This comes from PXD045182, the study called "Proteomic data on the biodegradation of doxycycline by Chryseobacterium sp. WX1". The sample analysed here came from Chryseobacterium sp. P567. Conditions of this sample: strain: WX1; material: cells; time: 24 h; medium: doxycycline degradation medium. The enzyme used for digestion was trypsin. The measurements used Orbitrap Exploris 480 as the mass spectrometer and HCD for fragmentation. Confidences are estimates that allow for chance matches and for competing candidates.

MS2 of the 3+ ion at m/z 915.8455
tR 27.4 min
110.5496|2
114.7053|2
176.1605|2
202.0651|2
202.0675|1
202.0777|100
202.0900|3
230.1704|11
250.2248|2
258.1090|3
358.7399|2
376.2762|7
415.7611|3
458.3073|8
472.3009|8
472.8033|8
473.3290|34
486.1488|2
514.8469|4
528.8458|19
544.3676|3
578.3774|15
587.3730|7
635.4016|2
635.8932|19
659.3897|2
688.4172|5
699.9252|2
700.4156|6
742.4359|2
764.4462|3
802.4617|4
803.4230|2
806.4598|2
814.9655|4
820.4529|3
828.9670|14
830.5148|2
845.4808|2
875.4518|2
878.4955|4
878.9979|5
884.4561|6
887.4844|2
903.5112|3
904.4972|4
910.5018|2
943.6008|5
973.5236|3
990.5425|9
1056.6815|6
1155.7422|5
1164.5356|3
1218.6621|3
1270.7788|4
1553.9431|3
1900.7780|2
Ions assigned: cleaved tag 230.17, int EQ 258.11, b2++ 358.74, y1+ 376.28, b3++ 415.76, b4++ 472.30, b4++ 13C 472.80, y2+ 473.33, b5++ 528.85, b6++ 578.38, y3+ 587.37, b7++ 635.89, y4+ 688.42, b8++ 700.42, b9++ 764.45, y5+ 802.46, b10-NH3++ 820.45, b10++ 828.97, b3+ 830.51, b11++ 878.50, b11++ 13C 879.00, y6+ 903.51, b4+ 943.60, y7-NH3+ 973.52, y7+ 990.54, b5+ 1056.68, b6+ 1155.74, y9+ 1218.66, b7+ 1270.78
Top candidate: [+229.1629]-K[+229.1629]ENIIVN[+0.9840]EQEVSTNTNPK[+229.1629]
Match confidence: very strong, 98%
Mods: a TMT 6/10/11-plex tag on the N-terminus, a TMT 6/10/11-plex tag on K1, deamidation on N7 and a TMT 6/10/11-plex tag on K18 | Chemical formula: C110[13C]12H204N27[15N]3O40 | Calculated monoisotopic mass: 2744.5165 Da | Precursor error: -0.7 ppm | Share of listed intensity explained: 56% | Backbone bonds with an ion: 16 of 17 | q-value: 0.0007 | Order taken from the database: K1-E2